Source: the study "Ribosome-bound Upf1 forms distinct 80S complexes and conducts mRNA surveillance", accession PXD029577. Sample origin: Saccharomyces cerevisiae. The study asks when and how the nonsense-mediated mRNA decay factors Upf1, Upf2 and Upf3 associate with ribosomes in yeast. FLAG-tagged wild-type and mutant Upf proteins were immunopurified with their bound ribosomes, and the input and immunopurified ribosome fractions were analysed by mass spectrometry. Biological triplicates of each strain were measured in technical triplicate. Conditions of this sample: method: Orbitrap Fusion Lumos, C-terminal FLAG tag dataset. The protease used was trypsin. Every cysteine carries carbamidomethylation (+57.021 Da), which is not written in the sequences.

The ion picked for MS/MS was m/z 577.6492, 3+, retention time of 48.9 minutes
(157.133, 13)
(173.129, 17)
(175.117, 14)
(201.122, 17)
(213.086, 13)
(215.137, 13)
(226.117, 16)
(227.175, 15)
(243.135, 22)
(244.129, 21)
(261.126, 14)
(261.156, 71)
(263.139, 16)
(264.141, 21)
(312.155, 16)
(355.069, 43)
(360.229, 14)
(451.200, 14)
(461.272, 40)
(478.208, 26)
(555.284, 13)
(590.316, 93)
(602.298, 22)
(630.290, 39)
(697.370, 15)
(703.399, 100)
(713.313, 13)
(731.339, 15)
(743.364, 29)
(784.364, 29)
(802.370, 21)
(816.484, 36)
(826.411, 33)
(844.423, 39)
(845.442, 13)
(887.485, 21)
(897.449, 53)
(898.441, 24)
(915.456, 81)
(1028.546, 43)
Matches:
  ITDHYLTALLETVNK - near certain, 99%
Chemical formula: C78H127N19O25
Share of listed intensity explained: 67%
Bond coverage: 9 of 14
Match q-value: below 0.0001
Measured neutral mass: 1729.926 Da
Order taken from the database: I1-T2, D3-Y5, L6-T7, N14-K15
Ion assignments:
703.40: y6
590.32: y5
915.46: b8
261.16: y2
897.45: b8-H2O
1028.55: b9
461.27: y4
630.29: b5
844.42: b7
816.48: y7
826.41: b7-H2O
243.14: LE internal
602.30: a5
244.13: y2-NH3
173.13: TV-CO internal
201.12: TV internal
312.16: b3-H2O
227.18: LL internal
360.23: y3
215.14: b2